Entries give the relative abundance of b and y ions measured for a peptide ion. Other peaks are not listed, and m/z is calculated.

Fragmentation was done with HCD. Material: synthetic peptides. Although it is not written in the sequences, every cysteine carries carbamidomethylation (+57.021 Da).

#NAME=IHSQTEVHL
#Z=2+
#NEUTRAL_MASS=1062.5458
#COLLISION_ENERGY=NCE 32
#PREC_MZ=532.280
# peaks
132.102 [15] "y1"
251.150 [999] "b2"
269.161 [807] "y2"
338.182 [92] "b3"
348.669 [9] "b6++"
368.229 [163] "y3"
466.241 [18] "b4"
466.733 [357] "b8++"
475.738 [789] "y8++"
497.272 [28] "y4"
567.289 [21] "b5"
598.320 [95] "y5"
696.331 [150] "b6"
726.378 [68] "y6"
795.400 [306] "b7"
813.410 [803] "y7"
932.458 [12] "b8"
950.469 [46] "y8"

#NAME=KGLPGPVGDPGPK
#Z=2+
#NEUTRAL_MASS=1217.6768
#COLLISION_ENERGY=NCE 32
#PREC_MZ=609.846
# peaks
147.113 [10] "y1"
186.124 [14] "b2"
244.166 [107] "y2"
299.208 [110] "b3"
301.187 [49] "y3"
383.708 [16] "y8++"
396.261 [12] "b4"
398.240 [999] "y4"
412.219 [5] "y9++"
453.282 [22] "b5"
460.745 [53] "y10++"
517.287 [18] "y11++"
570.288 [19] "y6"
649.403 [16] "b7"
669.357 [4] "y7"
706.425 [4] "b8"
766.409 [34] "y8"
821.452 [522] "b9"
823.431 [46] "y9"
920.484 [253] "y10"
975.526 [22] "b11"
1033.568 [4] "y11"
1090.589 [30] "y12"

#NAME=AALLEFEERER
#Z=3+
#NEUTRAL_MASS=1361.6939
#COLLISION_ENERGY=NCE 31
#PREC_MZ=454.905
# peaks
143.081 [133] "b2"
175.119 [91] "y1"
230.635 [28] "y3++"
256.166 [75] "b3"
295.156 [93] "y4++"
304.162 [20] "y2"
359.678 [16] "y5++"
433.212 [232] "y6++"
460.263 [28] "y3"
497.733 [481] "y7++"
554.275 [999] "y8++"
589.305 [24] "y4"
610.817 [820] "y9++"
646.336 [241] "y10++"
718.348 [18] "y5"
865.416 [19] "y6"
994.459 [21] "y7"

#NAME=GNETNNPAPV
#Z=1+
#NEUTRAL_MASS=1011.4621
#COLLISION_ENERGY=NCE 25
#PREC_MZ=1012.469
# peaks
215.139 [492] "y2"
286.176 [25] "y3"
301.114 [38] "b3"
383.229 [770] "y4"
402.162 [53] "b4"
497.272 [215] "y5"
516.205 [46] "b5"
611.315 [71] "y6"
630.248 [525] "b6"
712.362 [60] "y7"
727.301 [116] "b7"
798.338 [999] "b8"
841.405 [47] "y8"
895.390 [31] "b9"